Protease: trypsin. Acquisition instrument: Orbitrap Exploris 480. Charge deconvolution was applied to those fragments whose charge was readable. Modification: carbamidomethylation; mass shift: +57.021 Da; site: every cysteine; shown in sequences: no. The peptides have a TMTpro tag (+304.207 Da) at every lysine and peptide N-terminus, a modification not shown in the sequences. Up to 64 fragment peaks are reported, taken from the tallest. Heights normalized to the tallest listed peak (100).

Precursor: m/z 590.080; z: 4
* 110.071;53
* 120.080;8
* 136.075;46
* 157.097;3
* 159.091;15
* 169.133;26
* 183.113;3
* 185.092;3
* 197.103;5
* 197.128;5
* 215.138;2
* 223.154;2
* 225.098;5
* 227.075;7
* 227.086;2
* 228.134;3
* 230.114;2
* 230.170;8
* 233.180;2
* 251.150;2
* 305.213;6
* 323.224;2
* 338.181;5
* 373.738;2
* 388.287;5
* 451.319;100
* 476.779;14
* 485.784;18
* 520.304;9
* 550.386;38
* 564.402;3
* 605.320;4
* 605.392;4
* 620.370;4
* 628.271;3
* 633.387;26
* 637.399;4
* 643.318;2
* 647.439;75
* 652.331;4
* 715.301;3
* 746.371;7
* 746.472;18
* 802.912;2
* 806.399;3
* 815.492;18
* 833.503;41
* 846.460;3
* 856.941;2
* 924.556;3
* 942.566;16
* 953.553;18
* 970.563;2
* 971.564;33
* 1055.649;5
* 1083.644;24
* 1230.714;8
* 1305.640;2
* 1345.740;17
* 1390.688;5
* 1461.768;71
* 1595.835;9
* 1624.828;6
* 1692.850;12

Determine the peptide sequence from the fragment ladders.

The precursor at m/z 590.080 with charge 4+ has a neutral mass of 2356.291 Da.

y series, C-terminal residue first, counted from water plus a proton (19.018):
y1 451.319: +432.301 = K(+304.21)
y2 550.386: +99.067 = V
y3 647.439: +97.053 = P
From the end of the y ladder to the whole peptide (MH+): 1709.86 = a stretch of undetermined residues

From a start of one proton (1.007), the b ions read from the N-terminal end:
b ion 520.304: +519.297 = a gap consistent with N + T, or Q + S, after taking off the terminal +304.21
b ion 633.387: +113.083 = L/I
b ion 746.472: +113.085 = L/I
b ion 833.503: +87.031 = S
b ion 970.563: +137.060 = H
b ion 1083.644: +113.081 = L/I
b ion 1230.714: +147.070 = F
b ion 1345.740: +115.026 = D

Across the two ladders, b 1345.740 to the complement of y 647.439: 365.13 = a stretch of undetermined residues

Partial sequence: {519.297}LLSHLFD{365.13}PVK. I and L are not distinguished.

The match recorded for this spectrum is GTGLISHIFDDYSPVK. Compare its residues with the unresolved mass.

Gap 519.297 -> [TMTpro]-GTG (519.298)
Gap 365.13 -> DYS (365.122)
Whole peptide: calculated 2356.292 Da, measured 2356.291.

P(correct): 99%
Peak labels: 110.071 is H immonium, 120.080 is F immonium, 136.075 is Y immonium, 157.097 is internal SP-CO, 169.133 is internal PV-CO, 185.092 is internal SP, 197.103 is internal SH-CO, 197.128 is internal PV, 223.154 is internal HI-CO, 225.098 is internal SH, 251.150 is internal HI, 305.213 is whole tag, 338.181 is internal ISH, 451.319 is y1, 476.779 is b7-H2O++, 485.784 is b7++, 520.304 is b3, 550.386 is y2, 605.392 is a4, 633.387 is b4, 647.439 is y3, 746.472 is b5, 815.492 is b6-H2O, 833.503 is b6, 942.566 is a7, 970.563 is b7, 1055.649 is a8, 1083.644 is b8, 1230.714 is b9, 1345.740 is b10, 1692.850 is b13-H2O